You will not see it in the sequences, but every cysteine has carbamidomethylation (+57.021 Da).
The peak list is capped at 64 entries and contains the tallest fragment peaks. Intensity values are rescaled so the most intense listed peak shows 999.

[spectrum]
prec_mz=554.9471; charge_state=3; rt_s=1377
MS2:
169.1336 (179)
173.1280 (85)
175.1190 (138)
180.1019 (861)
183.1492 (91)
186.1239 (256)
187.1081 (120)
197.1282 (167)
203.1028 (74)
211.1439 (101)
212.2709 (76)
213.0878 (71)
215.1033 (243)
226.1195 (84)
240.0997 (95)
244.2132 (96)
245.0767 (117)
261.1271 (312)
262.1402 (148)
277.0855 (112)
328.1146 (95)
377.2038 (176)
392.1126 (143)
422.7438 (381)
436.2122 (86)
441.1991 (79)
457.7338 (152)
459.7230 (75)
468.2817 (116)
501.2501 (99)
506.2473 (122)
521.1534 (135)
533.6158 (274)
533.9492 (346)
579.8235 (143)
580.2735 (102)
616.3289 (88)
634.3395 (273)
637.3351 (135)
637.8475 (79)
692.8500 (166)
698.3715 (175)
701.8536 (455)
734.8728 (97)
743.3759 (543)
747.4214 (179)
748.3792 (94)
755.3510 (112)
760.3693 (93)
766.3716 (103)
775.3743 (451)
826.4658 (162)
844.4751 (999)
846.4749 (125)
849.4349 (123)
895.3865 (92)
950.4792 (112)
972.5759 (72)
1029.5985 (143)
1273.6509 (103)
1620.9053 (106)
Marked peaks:
  844.4751 y7
  180.1019 y3-H2O++
  743.3759 y13-CH4SO++
  701.8536 y12++
  775.3743 y13++
  422.7438 y7++
  533.9492 precursor-CH4SO+++ isotope
  261.1271 b2
  533.6158 precursor-CH4SO+++
  634.3395 y5
  186.1239 internal-GK
  747.4214 y6
  377.2038 y3
  698.3715 internal-PIKETE
  197.1282 b2-CH4SO
  692.8500 y12-H2O++
  826.4658 y7-H2O
  392.1126 internal-M(+15.99)ED
  1029.5985 y9
  579.8235 y10++
  521.1534 internal-M(+15.99)EDE
  637.3351 y11++
  506.2473 y4
  245.0767 internal-ED
  468.2817 internal-PIKE
  277.0855 internal-M(+15.99)E
  1273.6509 y11
  766.3716 y13-H2O++
  211.1439 internal-PI
  183.1492 internal-PI-CO
  616.3289 y5-H2O
  441.1991 b4-CH4SO
  972.5759 y8
Best candidate: IM(+15.99)EDEGKPIKETEK
How sure: 0.99
PTMs: oxidation on M2 | Backbone bonds with an ion: 11 of 13 | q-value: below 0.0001 | Protein match: Uncharacterized protein (EHI_083620, C4M946) | Residues: 799-812 | Taxon: Entamoeba histolytica

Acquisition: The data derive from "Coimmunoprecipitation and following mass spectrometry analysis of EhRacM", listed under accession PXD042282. The sample analysed here came from Entamoeba histolytica HM-1:IMSS. Sample details: strain: HM-1:IMSS; material: trophozoites; genotype: empty vector (pEhEx-HA mock); treatment: DSP crosslinking; medium: BIS medium; extract: anti-HA co-immunoprecipitation eluate. Protein cleavage by trypsin. These spectra were measured on Orbitrap Fusion Lumos.